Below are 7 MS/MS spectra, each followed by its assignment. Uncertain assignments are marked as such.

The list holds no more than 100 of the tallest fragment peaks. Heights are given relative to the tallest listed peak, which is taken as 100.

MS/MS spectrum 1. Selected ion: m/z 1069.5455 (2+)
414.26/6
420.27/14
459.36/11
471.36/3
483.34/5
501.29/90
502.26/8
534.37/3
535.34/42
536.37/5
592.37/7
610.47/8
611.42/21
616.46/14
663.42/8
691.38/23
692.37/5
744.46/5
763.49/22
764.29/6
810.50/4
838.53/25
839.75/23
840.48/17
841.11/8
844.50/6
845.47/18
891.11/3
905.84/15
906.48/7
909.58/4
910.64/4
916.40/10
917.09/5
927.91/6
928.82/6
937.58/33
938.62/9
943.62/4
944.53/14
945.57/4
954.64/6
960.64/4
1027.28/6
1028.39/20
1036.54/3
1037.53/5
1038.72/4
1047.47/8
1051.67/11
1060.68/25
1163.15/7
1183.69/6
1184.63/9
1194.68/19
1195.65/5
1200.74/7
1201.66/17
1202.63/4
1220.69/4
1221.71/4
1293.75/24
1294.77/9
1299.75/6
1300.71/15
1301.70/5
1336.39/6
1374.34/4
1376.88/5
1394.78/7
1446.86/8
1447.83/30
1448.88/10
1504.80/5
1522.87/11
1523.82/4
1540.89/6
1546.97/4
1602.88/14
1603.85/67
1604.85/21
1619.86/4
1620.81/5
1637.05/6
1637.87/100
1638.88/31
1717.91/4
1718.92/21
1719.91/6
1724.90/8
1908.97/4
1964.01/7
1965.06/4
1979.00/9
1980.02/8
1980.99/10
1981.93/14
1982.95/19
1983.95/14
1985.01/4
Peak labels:
y4+: 414.26
y5+: 501.29
y6+: 616.46
y7+: 744.46
y8+: 845.47
y9+: 944.53
y11+: 1201.66
y12+: 1300.71
y13+: 1447.83
y14+: 1546.97
y15+: 1603.85
y16+: 1718.92
b1+: 420.27
b2+: 535.34
b3+: 592.37
b4+: 691.38
b5+: 838.53
b6+: 937.58
b8+: 1194.68
b9+: 1293.75
b10+: 1394.78
b11+: 1522.87
b12+: 1637.87
b13+: 1724.90
b16+: 1964.01
y5-H2O+: 483.34
y11-H2O+: 1183.69
y11-NH3+: 1184.63
b7-H2O+: 1047.47
b10-H2O+: 1376.88
b11-H2O+: 1504.80
b12-H2O+: 1619.86
b12-NH3+: 1620.81
a4+: 663.42
a5+: 810.50
a6+: 909.58
a7+: 1037.53
precursor-H2O++: 1060.68
y5+ isotope: 502.26
b2+ isotope: 536.37
b4+ isotope: 692.37
b6+ isotope: 938.62
y9+ isotope: 945.57
b8+ isotope: 1195.65
y11+ isotope: 1202.63
b9+ isotope: 1294.77
y12+ isotope: 1301.70
y13+ isotope: 1448.88
b11+ isotope: 1523.82
y15+ isotope: 1604.85
b12+ isotope: 1638.88
y16+ isotope: 1719.91
b16+ isotope: 1965.06
Putative IDs:
1. [+304.2071]-DDGVFVQEVTQN[+0.9840]SPAAR: 0.99

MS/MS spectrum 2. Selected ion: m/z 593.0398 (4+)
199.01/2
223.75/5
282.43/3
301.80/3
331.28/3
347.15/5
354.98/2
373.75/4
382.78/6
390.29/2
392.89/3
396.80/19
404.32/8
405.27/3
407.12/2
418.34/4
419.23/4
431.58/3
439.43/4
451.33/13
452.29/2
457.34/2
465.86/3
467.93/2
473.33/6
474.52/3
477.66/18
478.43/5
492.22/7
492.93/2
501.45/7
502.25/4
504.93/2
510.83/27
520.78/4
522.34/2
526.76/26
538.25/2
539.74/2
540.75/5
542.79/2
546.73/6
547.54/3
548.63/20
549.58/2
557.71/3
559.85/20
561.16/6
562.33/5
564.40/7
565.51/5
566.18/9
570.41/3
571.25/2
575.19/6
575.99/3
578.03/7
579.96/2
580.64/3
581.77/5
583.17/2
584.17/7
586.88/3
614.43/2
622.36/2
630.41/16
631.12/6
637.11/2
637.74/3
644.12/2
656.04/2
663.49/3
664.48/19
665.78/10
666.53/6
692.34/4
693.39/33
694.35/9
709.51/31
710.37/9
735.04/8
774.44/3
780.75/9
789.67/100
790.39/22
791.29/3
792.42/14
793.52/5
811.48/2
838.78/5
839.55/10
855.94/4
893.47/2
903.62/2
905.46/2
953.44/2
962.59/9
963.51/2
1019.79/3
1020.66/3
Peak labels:
y2+: 331.28
y9++: 548.63
y10++: 630.41
y11++: 665.78
y12++: 709.51
y13++: 789.67
y13+++: 526.76
y14+++: 559.85
b1+: 404.32
b2+: 564.40
b3+: 693.39
b4+: 792.42
b4++: 396.80
b14++: 962.59
b3+ isotope: 694.35
b4+ isotope: 793.52
Putative IDs:
1. [+304.2071]-VC[+57.0215]EVC[+57.0215]SAYLGLHDN[+0.9840]DRR: 0.95

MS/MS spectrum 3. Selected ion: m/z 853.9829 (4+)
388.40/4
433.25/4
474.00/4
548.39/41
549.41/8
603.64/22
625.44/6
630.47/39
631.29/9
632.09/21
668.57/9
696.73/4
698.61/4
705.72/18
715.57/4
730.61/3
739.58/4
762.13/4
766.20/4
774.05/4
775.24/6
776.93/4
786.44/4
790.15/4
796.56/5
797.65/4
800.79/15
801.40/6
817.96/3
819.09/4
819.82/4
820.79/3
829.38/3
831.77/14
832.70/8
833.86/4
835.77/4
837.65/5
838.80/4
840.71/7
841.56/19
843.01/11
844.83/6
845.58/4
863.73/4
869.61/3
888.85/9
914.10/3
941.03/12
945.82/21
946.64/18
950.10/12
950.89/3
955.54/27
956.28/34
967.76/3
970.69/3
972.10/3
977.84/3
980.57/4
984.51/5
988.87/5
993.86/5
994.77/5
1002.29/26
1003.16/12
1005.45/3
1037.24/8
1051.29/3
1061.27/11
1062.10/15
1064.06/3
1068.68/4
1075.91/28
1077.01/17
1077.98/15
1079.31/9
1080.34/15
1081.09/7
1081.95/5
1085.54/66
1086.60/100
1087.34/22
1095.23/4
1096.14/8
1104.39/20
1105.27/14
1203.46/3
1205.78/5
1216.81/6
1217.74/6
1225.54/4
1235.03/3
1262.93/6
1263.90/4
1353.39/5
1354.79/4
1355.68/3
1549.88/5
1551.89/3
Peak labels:
y2+: 548.39
y3+: 980.57
y5+: 1205.78
y5++: 603.64
y6+: 1262.93
y6++: 632.09
y7++: 705.72
b8++: 630.47
b12++: 831.77
b13++: 888.85
b14++: 945.82
b15++: 1002.29
b16++: 1075.91
b17++: 1104.39
b19++: 1216.81
b20+++: 955.54
y2+ isotope: 549.41
y6+ isotope: 1263.90
Putative IDs:
1. [+304.2071]-QTQQRPTDMSALNNLFGPQK[+304.2071]PK[+304.2071] isolated at M+1: 0.30
2. [+304.2071]-QTQQRPTDMSALN[+0.9840]NLFGPQK[+304.2071]PK[+304.2071]: 0.25
3. [+304.2071]-QTQ[+0.9840]QRPTDMSALNNLFGPQK[+304.2071]PK[+304.2071]: 0.10
4. [+304.2071]-QTQQ[+0.9840]RPTDMSALNNLFGPQK[+304.2071]PK[+304.2071]: 0.10
Deamidation and a 13C precursor both add about 1 Da.

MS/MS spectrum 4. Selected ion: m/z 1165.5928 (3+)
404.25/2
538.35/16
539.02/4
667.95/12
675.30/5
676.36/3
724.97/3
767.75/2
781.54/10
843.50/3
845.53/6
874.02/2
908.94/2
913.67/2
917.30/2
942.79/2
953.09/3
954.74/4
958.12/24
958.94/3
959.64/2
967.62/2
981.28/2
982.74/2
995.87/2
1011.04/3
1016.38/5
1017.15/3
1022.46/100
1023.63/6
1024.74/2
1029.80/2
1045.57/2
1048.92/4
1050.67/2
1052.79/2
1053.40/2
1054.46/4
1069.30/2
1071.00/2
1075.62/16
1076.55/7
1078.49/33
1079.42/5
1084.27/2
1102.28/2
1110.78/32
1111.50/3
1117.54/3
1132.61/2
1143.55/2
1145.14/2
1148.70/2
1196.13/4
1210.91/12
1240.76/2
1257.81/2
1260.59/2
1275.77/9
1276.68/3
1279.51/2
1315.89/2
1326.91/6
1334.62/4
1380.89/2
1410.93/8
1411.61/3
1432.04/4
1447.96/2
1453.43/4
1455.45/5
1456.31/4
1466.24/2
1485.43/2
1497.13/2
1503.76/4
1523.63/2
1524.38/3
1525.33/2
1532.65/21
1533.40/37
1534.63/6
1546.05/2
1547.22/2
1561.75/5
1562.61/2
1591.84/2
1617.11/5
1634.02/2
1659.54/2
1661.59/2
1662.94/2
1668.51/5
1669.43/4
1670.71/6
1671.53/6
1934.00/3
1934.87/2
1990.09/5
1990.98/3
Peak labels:
y8+: 843.50
y9+: 1275.77
y13+: 1591.84
y14+: 1662.94
y17+: 1934.00
y17++: 967.62
y22++: 1210.91
y25++: 1410.93
b1+: 404.25
b4+: 675.30
b7+: 1075.62
b7++: 538.35
b8+: 1132.61
b10+: 1334.62
b10++: 667.95
b12+: 1561.75
b12++: 781.54
b17++: 981.28
b20++: 1110.78
b21++: 1326.91
b25++: 1532.65
b25+++: 1022.46
b27++: 1617.11
b27+++: 1078.49
b7+ isotope: 1076.55
y9+ isotope: 1276.68
b12+ isotope: 1562.61
y17+ isotope: 1934.87
Putative IDs:
1. [+304.2071]-VVGDREN[+0.9840]GSDNLPSSAGSGDK[+304.2071]PLSDPAPF: 0.95

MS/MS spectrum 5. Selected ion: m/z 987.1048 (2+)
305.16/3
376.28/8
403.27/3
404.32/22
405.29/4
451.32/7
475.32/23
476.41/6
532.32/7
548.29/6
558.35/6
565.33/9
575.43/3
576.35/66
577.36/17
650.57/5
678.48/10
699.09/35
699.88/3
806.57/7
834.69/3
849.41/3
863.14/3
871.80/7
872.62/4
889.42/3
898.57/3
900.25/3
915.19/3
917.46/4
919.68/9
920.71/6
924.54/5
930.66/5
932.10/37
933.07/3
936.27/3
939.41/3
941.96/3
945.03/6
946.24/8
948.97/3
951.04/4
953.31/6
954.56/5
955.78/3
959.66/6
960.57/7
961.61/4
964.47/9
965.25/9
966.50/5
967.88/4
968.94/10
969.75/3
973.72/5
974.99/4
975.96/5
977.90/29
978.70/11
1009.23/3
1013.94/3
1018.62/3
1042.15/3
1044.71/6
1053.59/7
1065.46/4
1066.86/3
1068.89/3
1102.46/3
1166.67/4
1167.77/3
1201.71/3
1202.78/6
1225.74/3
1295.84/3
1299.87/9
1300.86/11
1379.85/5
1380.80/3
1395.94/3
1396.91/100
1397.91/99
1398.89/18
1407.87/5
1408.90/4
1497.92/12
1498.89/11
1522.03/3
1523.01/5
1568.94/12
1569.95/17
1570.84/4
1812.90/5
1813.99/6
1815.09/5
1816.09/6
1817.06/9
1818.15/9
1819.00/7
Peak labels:
y1+: 451.32
y2+: 565.33
y3+: 678.48
y4+: 806.57
y5+: 919.68
y6+: 1018.62
y8+: 1202.78
y9+: 1299.87
y9++: 650.57
y10+: 1396.91
y10++: 699.09
y11+: 1497.92
y12+: 1568.94
b1+: 404.32
b2+: 475.32
b3+: 576.35
b7+: 954.56
b8+: 1053.59
b9+: 1166.67
b11+: 1407.87
b12+: 1522.03
b3-H2O+: 558.35
a1+: 376.28
precursor-H2O++: 977.90
b1+ isotope: 405.29
b2+ isotope: 476.41
b3+ isotope: 577.36
y5+ isotope: 920.71
b9+ isotope: 1167.77
y10+ isotope: 1397.91
b11+ isotope: 1408.90
y11+ isotope: 1498.89
Putative IDs:
1. [+304.2071]-VATPPPSVLQLNK[+304.2071] isolated at M+1: 0.99

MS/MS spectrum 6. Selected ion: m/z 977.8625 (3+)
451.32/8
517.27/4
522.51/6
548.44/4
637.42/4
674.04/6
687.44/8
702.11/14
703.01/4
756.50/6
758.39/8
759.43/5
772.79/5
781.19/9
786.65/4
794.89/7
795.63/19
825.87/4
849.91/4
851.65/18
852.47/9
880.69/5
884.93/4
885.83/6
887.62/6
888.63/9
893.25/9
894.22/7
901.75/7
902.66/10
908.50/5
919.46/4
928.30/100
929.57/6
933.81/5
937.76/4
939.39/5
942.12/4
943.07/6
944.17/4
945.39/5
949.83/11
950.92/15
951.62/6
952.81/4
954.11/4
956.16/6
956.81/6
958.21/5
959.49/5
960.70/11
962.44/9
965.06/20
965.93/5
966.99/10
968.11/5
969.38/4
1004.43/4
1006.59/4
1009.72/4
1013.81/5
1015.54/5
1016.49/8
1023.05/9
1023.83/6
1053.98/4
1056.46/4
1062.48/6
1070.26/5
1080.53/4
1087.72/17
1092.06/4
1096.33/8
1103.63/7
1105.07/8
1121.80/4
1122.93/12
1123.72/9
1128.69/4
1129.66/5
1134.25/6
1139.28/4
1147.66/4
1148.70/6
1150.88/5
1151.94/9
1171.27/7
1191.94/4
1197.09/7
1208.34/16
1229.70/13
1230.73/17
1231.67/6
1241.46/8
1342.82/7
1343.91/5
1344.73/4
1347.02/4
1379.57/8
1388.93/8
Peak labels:
y4+: 517.27
y6+: 687.44
y7+: 758.39
y9+: 1015.54
y10+: 1128.69
y11+: 1229.70
y12+: 1342.82
b6+: 1004.43
b7+: 1103.63
b11++: 795.63
b13++: 902.66
b15++: 1023.05
b16++: 1087.72
b17++: 1122.93
b18++: 1151.94
b19++: 1208.34
b22++: 1379.57
y7+ isotope: 759.43
y12+ isotope: 1343.91
Putative IDs:
1. [+304.2071]-RVEESVVN[+0.9840]QGWITLQEAGINLDR: 0.50
2. [+304.2071]-RVEESVVNQ[+0.9840]GWITLQEAGINLDR: 0.30
3. [+304.2071]-RVEESVVNQGWITLQ[+0.9840]EAGINLDR: 0.10
The doubt is over which residue is modified.

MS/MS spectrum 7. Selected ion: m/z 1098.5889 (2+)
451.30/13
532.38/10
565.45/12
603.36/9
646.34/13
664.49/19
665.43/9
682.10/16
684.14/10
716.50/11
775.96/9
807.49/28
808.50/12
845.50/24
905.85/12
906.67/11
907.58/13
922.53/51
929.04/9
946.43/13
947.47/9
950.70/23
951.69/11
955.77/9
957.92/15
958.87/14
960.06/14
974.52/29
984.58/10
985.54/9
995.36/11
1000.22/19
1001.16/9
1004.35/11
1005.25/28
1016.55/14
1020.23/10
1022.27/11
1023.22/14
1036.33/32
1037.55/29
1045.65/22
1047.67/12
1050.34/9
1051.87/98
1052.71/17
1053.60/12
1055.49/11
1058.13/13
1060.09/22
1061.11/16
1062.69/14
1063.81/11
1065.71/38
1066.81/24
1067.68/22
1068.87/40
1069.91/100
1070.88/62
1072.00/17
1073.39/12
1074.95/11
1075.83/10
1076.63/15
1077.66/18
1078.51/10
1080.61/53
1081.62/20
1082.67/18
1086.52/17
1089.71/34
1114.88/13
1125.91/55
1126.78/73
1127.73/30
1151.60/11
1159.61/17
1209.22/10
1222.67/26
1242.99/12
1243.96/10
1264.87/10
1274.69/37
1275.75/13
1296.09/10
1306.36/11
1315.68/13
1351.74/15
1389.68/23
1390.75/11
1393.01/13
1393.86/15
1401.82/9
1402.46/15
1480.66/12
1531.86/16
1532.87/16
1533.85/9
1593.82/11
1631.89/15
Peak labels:
y1+: 451.30
y2+: 565.45
y4+: 807.49
y5+: 922.53
y6+: 1037.55
y7+: 1151.60
y8+: 1222.67
y9+: 1351.74
y10+: 1480.66
y11+: 1593.82
b2+: 532.38
b3+: 603.36
b4+: 716.50
b5+: 845.50
b6+: 974.52
b7+: 1045.65
b8+: 1159.61
b9+: 1274.69
b10+: 1389.68
b12+: 1631.89
precursor-H2O++: 1089.71
y4+ isotope: 808.50
b9+ isotope: 1275.75
b10+ isotope: 1390.75
Putative IDs:
1. [+304.2071]-VQALEEANN[+0.9840]DLENK[+304.2071]: 0.99

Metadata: Sampled organism(s): Homo sapiens. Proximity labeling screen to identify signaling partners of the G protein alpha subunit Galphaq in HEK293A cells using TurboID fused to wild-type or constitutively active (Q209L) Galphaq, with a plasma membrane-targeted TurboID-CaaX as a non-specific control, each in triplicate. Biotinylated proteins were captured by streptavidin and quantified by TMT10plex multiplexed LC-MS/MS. Sample details: strain: HEK293A; material: cells; extract: streptavidin pulldown of biotinylated proteins; multiplexed conditions: Galphaq(Q209L)-TurboID, Galphaq(wild type)-TurboID, TurboID-CaaX control. Cleavage enzyme: trypsin. Run on Orbitrap Fusion, fragmented with CID. Low-resolution MS/MS; allow 0.5 m/z on fragment masses.